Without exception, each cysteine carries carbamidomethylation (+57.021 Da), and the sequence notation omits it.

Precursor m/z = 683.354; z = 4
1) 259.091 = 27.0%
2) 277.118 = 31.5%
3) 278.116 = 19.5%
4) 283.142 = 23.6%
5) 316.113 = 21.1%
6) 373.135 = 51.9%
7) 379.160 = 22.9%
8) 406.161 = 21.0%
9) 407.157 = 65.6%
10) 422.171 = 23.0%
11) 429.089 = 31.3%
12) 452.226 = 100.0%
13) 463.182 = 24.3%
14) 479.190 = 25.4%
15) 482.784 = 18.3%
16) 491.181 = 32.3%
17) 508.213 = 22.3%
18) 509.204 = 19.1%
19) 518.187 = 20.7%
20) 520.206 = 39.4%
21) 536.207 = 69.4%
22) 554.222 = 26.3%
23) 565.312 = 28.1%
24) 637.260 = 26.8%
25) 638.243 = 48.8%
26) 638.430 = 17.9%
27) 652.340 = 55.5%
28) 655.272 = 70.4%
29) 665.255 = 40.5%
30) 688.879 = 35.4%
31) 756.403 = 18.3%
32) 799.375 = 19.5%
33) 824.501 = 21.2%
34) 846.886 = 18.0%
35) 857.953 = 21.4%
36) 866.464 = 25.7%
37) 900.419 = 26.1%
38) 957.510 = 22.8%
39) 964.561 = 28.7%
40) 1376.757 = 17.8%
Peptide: KLTVPVWITPGHADDTVTM(+15.99)SLGYGR
Confidence in the match: 90%
Alternatives: none found
Modifications: oxidation on M19
Formula: C122H192N32O37S
Monoisotopic mass: 2729.3847 Da
Backbone bonds with an ion: 9 of 24
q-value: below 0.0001
From protein: Molybdopterin oxidoreductase, iron-sulfur binding subunit (MXAN_6079, Q1CZF9)
Residues: 689-713
Residues whose order the peaks leave open: K1-V6, I8-T9, P10-T16, G22-R25
Interpreted peaks: 278.12 -> int(GYG), 452.23 -> y4, 565.31 -> y5, 638.43 -> b6, 652.34 -> y6, 799.38 -> y7, 824.50 -> b7, 846.89 -> y16++, 857.95 -> b16-NH3++, 866.46 -> b16++, 900.42 -> y8, 957.51 -> b18-H2O++

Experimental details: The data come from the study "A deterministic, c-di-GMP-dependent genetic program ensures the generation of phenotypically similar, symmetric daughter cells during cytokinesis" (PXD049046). Sample species: Myxococcus xanthus. Sample conditions: material: cells; treatment: biotin 100 µM and cephalexin 35 µg/ml; time: 4 h; medium: 1% CTT liquid medium; extract: streptavidin enrichment of biotinylated proteins, on-bead tryptic digest. Enzyme used for proteolysis: trypsin. Run on Orbitrap Exploris 480, fragmented with HCD.